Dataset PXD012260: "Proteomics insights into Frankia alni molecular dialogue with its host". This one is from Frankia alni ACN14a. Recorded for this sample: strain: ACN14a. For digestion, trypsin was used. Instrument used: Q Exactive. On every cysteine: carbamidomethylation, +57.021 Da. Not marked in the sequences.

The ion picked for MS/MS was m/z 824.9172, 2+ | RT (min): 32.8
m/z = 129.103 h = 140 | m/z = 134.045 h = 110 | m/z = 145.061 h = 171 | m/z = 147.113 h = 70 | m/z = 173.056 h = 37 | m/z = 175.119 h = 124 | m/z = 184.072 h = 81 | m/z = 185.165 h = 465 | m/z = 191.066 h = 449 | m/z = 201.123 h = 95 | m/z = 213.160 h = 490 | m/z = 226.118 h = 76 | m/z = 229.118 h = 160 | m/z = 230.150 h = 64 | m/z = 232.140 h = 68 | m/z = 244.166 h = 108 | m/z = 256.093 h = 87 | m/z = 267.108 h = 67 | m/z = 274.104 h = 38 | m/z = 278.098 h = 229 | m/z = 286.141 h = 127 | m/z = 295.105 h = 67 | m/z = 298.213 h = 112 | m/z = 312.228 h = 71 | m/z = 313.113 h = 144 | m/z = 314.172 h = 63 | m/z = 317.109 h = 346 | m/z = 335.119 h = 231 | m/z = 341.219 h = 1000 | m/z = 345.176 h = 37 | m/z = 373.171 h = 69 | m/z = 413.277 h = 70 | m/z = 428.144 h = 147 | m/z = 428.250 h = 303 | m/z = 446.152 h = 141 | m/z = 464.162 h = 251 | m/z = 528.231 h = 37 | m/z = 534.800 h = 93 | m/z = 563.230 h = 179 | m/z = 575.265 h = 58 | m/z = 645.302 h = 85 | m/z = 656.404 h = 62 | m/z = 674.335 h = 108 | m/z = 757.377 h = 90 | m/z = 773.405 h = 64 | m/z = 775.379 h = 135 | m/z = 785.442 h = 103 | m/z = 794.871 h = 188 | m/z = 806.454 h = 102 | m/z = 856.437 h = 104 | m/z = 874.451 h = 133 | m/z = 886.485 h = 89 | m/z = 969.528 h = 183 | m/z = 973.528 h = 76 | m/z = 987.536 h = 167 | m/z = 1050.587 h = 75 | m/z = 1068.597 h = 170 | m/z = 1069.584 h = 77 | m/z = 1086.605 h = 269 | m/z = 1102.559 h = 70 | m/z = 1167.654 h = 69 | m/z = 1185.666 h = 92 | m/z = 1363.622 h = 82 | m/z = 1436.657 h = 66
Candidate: IVVTKDETTVVEGSGD [0.99]
Modifications: none
Formula: C69H117N17O29
Monoisotopic mass: 1647.8203 Da
Error: -0.3 ppm
Share of listed intensity explained: 57%
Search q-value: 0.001
Neutral mass: 1647.820 Da
Labelled peaks:
mz,ion
134.045,y1
145.061,internal GS
173.056,y2-H2O
185.165,a2
191.066,y2
201.123,internal VT
213.160,b2
229.118,internal VE
230.150,internal TK
256.093,internal EGS-H2O
274.104,internal EGS
278.098,y3
286.141,internal VEG
312.228,b3
317.109,y4-H2O
335.119,y4
345.176,internal TKD
373.171,internal KDE
413.277,b4
446.152,y5-H2O
464.162,y5
534.800,b10-H2O^2
563.230,y6
656.404,b6
785.442,b7
886.485,b8
969.528,b9-H2O
987.536,b9
1068.597,b10-H2O
1069.584,b10-NH3
1086.605,b10
1167.654,b11-H2O
1185.666,b11